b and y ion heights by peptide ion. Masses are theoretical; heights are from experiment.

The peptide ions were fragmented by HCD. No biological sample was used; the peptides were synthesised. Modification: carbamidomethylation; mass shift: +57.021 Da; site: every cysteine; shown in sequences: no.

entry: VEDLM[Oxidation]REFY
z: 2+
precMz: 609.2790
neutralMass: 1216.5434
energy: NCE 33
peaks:
182.0812 [0.495] (y1),
229.1183 [0.894] (b2),
329.1496 [0.220] (y2),
344.1452 [0.522] (b3),
380.6866 [0.031] (b6²⁺),
437.7100 [0.020] (y6²⁺),
445.2078 [0.089] (b7²⁺),
457.2293 [0.028] (b4),
518.7421 [0.014] (b8²⁺),
604.2647 [0.010] (b5),
614.2933 [0.347] (y4),
760.3658 [0.059] (b6),
761.3287 [0.369] (y5),
874.4128 [0.340] (y6),
889.4084 [0.302] (b7),
989.4397 [1.000] (y7),
1036.4768 [0.218] (b8),
1118.4823 [0.364] (y8)
//

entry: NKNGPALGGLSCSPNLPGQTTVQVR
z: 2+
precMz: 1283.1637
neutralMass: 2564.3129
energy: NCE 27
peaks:
175.1190 [0.224] (y1),
243.1452 [0.043] (b2),
357.1881 [0.061] (b3),
402.2459 [0.205] (y3),
501.3144 [0.096] (y4),
602.3621 [0.075] (y5),
695.3835 [0.207] (b7),
703.4097 [0.107] (y6),
752.4050 [0.078] (b8),
888.4897 [0.084] (y8),
922.5105 [0.133] (b10),
985.5425 [1.000] (y9),
1009.5425 [0.045] (b11),
1076.5626 [0.124] (y21²⁺),
1098.6266 [0.074] (y10),
1105.0734 [0.211] (y22²⁺),
1162.0948 [0.179] (y23²⁺),
1169.5731 [0.079] (b12),
1226.1422 [0.156] (y24²⁺),
1256.6052 [0.147] (b13),
1309.7223 [0.394] (y12),
1396.7543 [0.171] (y13),
1467.7009 [0.048] (b15),
1556.7849 [0.107] (y14),
1580.7849 [0.354] (b16),
1643.8170 [0.150] (y15),
1734.8591 [0.051] (b18),
1870.9440 [0.203] (y18),
1984.0281 [0.041] (y19)
//

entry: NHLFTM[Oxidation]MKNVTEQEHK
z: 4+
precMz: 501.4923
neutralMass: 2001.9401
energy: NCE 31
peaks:
142.5895 [0.053] (y2²⁺),
147.1128 [0.458] (y1),
224.1100 [0.074] (y5³⁺),
252.1091 [1.000] (b2),
271.1401 [0.041] (y4²⁺),
284.1717 [0.523] (y2),
307.1583 [0.036] (b5²⁺),
365.1932 [0.474] (b3),
380.6760 [0.056] (b6²⁺),
413.2143 [0.186] (y3),
510.2437 [0.227] (b8²⁺),
512.2616 [0.247] (b4),
541.2729 [0.552] (y4),
546.9254 [0.067] (y13³⁺),
567.2651 [0.639] (b9²⁺),
613.3093 [0.350] (b5),
616.7994 [0.375] (b10²⁺),
622.3086 [0.215] (y10²⁺),
667.3232 [0.065] (b11²⁺),
670.3155 [0.695] (y5),
695.8263 [0.244] (y11²⁺),
746.3502 [0.192] (y12²⁺),
760.3447 [0.070] (b6),
771.3632 [0.344] (y6),
891.3851 [0.217] (b7),
984.4745 [0.072] (y8),
1019.4801 [0.049] (b8)
//

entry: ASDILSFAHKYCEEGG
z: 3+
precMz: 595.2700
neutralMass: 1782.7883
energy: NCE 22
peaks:
133.0608 [0.028] (y2),
159.0764 [0.212] (b2),
262.1034 [0.002] (y3),
274.1034 [0.157] (b3),
387.1874 [0.098] (b4),
391.1460 [0.007] (y4),
490.2005 [0.007] (y8²⁺),
500.2715 [0.033] (b5),
525.7191 [0.011] (y9²⁺),
551.1766 [0.008] (y5),
587.3035 [0.007] (b6),
599.2533 [0.037] (y10²⁺),
642.7693 [0.301] (y11²⁺),
697.3321 [0.006] (b12²⁺),
699.3113 [0.750] (y12²⁺),
714.2399 [0.007] (y6),
755.8534 [0.289] (y13²⁺),
761.8534 [0.010] (b13²⁺),
813.3669 [1.000] (y14²⁺),
826.3747 [0.046] (b14²⁺),
842.3349 [0.014] (y7),
854.8854 [0.012] (b15²⁺),
856.8829 [0.354] (y15²⁺),
979.3938 [0.017] (y8),
1050.4309 [0.008] (y9)
//

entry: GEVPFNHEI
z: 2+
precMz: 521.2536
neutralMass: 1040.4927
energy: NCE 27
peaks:
132.1019 [0.061] (y1),
187.0713 [0.554] (b2),
286.1397 [0.125] (b3),
378.6874 [0.656] (y6²⁺),
398.2034 [0.074] (y3),
428.2216 [0.103] (y7²⁺),
512.2463 [0.072] (y4),
659.3148 [0.072] (y5),
756.3675 [1.000] (y6),
855.4359 [0.065] (y7)
//

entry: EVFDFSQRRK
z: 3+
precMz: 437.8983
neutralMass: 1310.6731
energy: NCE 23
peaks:
147.1128 [0.003] (y1),
229.1183 [0.027] (b2),
294.1904 [0.005] (y4²⁺),
337.7065 [0.054] (y5²⁺),
411.2407 [0.269] (y6²⁺),
468.7541 [0.519] (y7²⁺),
542.2883 [1.000] (y8²⁺),
583.2911 [0.006] (b9²⁺),
591.8226 [0.037] (y9²⁺)
//

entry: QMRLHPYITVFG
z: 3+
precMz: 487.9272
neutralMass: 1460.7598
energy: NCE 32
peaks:
223.1077 [0.500] (y2),
333.6789 [0.134] (b5²⁺),
382.2052 [0.193] (b6²⁺),
416.2075 [0.011] (b3),
463.7369 [0.656] (b7²⁺),
520.2789 [0.361] (b8²⁺),
529.2915 [0.034] (b4),
570.8028 [0.180] (b9²⁺),
620.3370 [0.036] (b10²⁺),
666.3504 [1.000] (b5),
667.3579 [0.323] (y11²⁺),
763.4032 [0.011] (b6),
926.4665 [0.066] (b7),
1039.5505 [0.026] (b8)
//

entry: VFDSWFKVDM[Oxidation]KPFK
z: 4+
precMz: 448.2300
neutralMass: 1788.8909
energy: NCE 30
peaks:
147.1128 [0.249] (y1),
196.1206 [0.031] (y3²⁺),
247.1441 [0.167] (b2),
294.1812 [0.215] (y2),
333.6858 [0.328] (y5²⁺),
362.1711 [0.058] (b3),
391.2340 [1.000] (y3),
440.7335 [0.056] (y7²⁺),
447.9056 [0.068] (y10³⁺),
449.2031 [0.028] (b4),
476.9163 [0.049] (y11³⁺),
504.7810 [0.274] (y8²⁺),
515.2587 [0.071] (y12³⁺),
519.3289 [0.133] (y4),
564.2814 [0.049] (y13³⁺),
578.3152 [0.662] (y9²⁺),
635.2824 [0.031] (b5),
666.3643 [0.198] (y5),
671.3549 [0.410] (y10²⁺),
714.8708 [0.779] (y11²⁺),
772.3843 [0.663] (y12²⁺),
781.3913 [0.292] (y6),
880.4597 [0.379] (y7),
1008.5547 [0.151] (y8),
1155.6230 [0.073] (y9)
//

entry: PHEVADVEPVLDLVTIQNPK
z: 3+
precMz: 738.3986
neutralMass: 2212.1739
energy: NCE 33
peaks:
147.1128 [0.074] (y1),
235.1190 [0.181] (b2),
244.1656 [0.310] (y2),
325.1506 [0.036] (b6²⁺),
358.2085 [0.383] (y3),
364.1616 [0.139] (b3),
439.2061 [0.123] (b8²⁺),
463.2299 [0.132] (b4),
486.2671 [0.303] (y4),
487.7325 [0.492] (b9²⁺),
534.2671 [0.146] (b5),
537.2667 [0.122] (b10²⁺),
593.8088 [0.065] (b11²⁺),
599.3511 [0.310] (y5),
649.2940 [0.356] (b6),
651.3223 [0.323] (b12²⁺),
668.8954 [0.049] (y12²⁺),
700.3988 [0.935] (y6),
707.8643 [0.060] (b13²⁺),
748.3624 [0.455] (b7),
799.4672 [0.610] (y7),
877.4050 [1.000] (b8),
912.5513 [0.163] (y8),
974.4578 [0.022] (b9),
1027.5782 [0.426] (y9),
1073.5262 [0.250] (b10),
1140.6624 [0.184] (y10),
1186.6102 [0.057] (b11),
1239.7307 [0.024] (y11),
1301.6372 [0.152] (b12),
1336.7834 [0.041] (y12),
1414.7213 [0.037] (b13)
//

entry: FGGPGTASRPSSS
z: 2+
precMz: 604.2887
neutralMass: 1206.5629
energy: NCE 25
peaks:
106.0499 [0.006] (y1),
193.0819 [0.023] (y2),
205.0972 [0.087] (b2),
262.1186 [0.103] (b3),
280.1139 [0.005] (y3),
359.1714 [0.022] (b4),
377.1667 [0.178] (y4),
396.6960 [0.002] (y8²⁺),
416.1928 [0.063] (b5),
464.7354 [0.196] (b10²⁺),
473.7331 [1.000] (y10²⁺),
502.2438 [0.743] (y11²⁺),
508.2514 [0.036] (b11²⁺),
517.2405 [0.072] (b6),
530.7545 [0.123] (y12²⁺),
533.2678 [0.062] (y5),
551.7675 [0.078] (b12²⁺),
588.2776 [0.046] (b7),
620.2998 [0.257] (y6),
675.3097 [0.008] (b8),
691.3369 [0.321] (y7),
792.3846 [0.110] (y8),
831.4108 [0.101] (b9),
849.4061 [0.098] (y9),
928.4636 [0.006] (b10),
946.4589 [0.063] (y10),
1003.4803 [0.044] (y11),
1015.4955 [0.007] (b11),
1060.5018 [0.055] (y12),
1102.5276 [0.002] (b12)
//

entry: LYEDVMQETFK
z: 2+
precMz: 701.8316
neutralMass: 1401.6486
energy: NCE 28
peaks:
147.1128 [0.056] (y1),
277.1547 [0.474] (b2),
294.1812 [0.051] (y2),
392.1889 [0.017] (y6²⁺),
395.2289 [0.082] (y3),
406.1973 [0.093] (b3),
521.2242 [0.102] (b4),
524.2715 [0.144] (y4),
620.2926 [0.037] (b5),
645.2896 [0.073] (y10²⁺),
652.3301 [0.164] (y5),
783.3705 [0.446] (y6),
882.4390 [0.224] (y7),
997.4659 [0.468] (y8),
1109.4819 [0.056] (b9),
1126.5085 [1.000] (y9),
1289.5718 [0.151] (y10)
//

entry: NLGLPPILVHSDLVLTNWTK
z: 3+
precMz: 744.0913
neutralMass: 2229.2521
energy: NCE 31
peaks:
147.1128 [0.031] (y1),
228.1343 [0.533] (b2),
248.1605 [0.052] (y2),
285.1557 [0.473] (b3),
398.2398 [0.077] (b4),
434.2398 [0.039] (y3),
548.2827 [0.019] (y4),
649.3304 [0.061] (y5),
762.4145 [0.083] (y6),
763.4223 [0.043] (y13²⁺),
861.4828 [0.034] (y7),
868.4907 [0.071] (y15²⁺),
917.0171 [1.000] (y16²⁺),
973.5591 [0.034] (y17²⁺),
974.5670 [0.030] (y8),
1002.0698 [0.071] (y18²⁺),
1176.6259 [0.061] (y10),
1313.6848 [0.105] (y11),
1412.7533 [0.039] (y12)
//

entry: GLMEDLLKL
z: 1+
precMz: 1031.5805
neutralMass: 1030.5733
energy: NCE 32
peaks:
260.1969 [0.545] (y2),
302.1533 [0.205] (b3),
373.2809 [0.249] (y3),
546.2228 [0.704] (b5),
601.3920 [0.194] (y5),
659.3069 [1.000] (b6),
772.3909 [0.174] (b7)
//

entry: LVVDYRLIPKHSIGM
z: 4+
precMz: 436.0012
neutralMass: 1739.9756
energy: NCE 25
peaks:
150.0583 [0.169] (y1),
207.0798 [0.195] (y2),
213.1598 [0.233] (b2),
312.2282 [0.012] (b3),
320.1638 [0.011] (y3),
373.7134 [0.019] (b6²⁺),
385.2049 [0.137] (y7²⁺),
407.1959 [0.007] (y4),
427.2551 [0.039] (b4),
430.2554 [0.016] (b7²⁺),
438.9165 [0.559] (y11³⁺),
477.2589 [0.040] (y12³⁺),
498.2890 [0.030] (y9²⁺),
510.2817 [1.000] (y13³⁺),
512.3083 [0.024] (b13³⁺),
531.3155 [0.007] (b14³⁺),
543.3044 [0.349] (y14³⁺),
544.2548 [0.025] (y5),
657.8712 [0.121] (y11²⁺),
672.3497 [0.017] (y6),
711.4168 [0.043] (b12²⁺),
715.3846 [0.368] (y12²⁺),
746.4196 [0.034] (b6),
764.9189 [0.125] (y13²⁺),
769.4025 [0.236] (y7),
859.5036 [0.035] (b7)
//